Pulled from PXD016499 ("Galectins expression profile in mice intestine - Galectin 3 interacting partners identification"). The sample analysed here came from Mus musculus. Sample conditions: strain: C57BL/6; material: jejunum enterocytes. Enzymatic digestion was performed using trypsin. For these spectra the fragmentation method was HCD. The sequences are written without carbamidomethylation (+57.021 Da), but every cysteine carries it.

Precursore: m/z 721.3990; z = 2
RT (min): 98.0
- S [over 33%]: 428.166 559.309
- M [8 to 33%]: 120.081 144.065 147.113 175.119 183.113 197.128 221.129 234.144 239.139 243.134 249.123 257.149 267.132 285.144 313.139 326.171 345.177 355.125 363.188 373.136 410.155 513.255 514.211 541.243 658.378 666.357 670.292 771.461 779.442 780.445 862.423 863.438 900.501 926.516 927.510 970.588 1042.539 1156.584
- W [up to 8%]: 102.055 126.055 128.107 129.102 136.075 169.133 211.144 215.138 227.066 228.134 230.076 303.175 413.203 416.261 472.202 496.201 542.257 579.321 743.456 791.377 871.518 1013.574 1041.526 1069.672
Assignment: (ac)-DSQVVQVVLDGLK (outside chance)
Precursor neutral mass: 1440.783 Da
Fragment ions: y1-H2O = 129.102, y1 = 147.113, b2-H2O = 227.066, b3-H2O = 355.125, b3 = 373.136, b4 = 472.202, y7 = 743.456, y8 = 871.518, y9 = 970.588, y10 = 1069.672